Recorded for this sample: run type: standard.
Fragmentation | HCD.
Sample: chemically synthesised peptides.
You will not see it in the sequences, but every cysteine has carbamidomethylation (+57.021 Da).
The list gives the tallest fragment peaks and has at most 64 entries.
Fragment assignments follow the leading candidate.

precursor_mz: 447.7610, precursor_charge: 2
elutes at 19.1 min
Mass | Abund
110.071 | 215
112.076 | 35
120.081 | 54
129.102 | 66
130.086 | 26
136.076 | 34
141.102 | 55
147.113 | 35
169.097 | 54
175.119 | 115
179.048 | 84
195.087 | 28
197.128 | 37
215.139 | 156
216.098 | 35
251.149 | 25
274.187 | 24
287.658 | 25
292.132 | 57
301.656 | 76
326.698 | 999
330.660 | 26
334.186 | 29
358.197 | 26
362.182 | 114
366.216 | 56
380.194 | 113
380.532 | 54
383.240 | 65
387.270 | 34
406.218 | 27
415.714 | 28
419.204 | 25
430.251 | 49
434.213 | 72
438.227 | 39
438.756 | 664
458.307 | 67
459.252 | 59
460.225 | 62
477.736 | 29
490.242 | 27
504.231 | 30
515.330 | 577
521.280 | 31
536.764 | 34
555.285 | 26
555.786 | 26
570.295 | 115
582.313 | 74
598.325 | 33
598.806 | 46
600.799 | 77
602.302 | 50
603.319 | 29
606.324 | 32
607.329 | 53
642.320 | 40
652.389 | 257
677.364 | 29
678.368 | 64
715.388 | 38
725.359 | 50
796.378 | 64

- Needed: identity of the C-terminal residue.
  R (arginine).

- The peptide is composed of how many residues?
  Residues: 8.

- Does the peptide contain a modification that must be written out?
  The answer is no.

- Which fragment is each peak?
  110.071 -> imm H, 175.119 -> y1, 195.087 -> int. HG, 215.139 -> a2, 251.149 -> int. IH, 274.187 -> y2, 326.698 -> y6(2+), 362.182 -> b3-H2O, 380.194 -> b3, 383.240 -> y7(2+), 387.270 -> y3, 419.204 -> b4-H2O, 438.756 -> precursor-H2O(2+), 458.307 -> y4, 490.242 -> b5-H2O, 515.330 -> y5, 603.319 -> b6-H2O, 652.389 -> y6

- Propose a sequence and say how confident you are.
  EIHGAIVR
Reliability: 0.99
Close rivals: nothing close

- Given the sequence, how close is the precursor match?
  -1.0 ppm, based on a calculated m/z of 447.7614.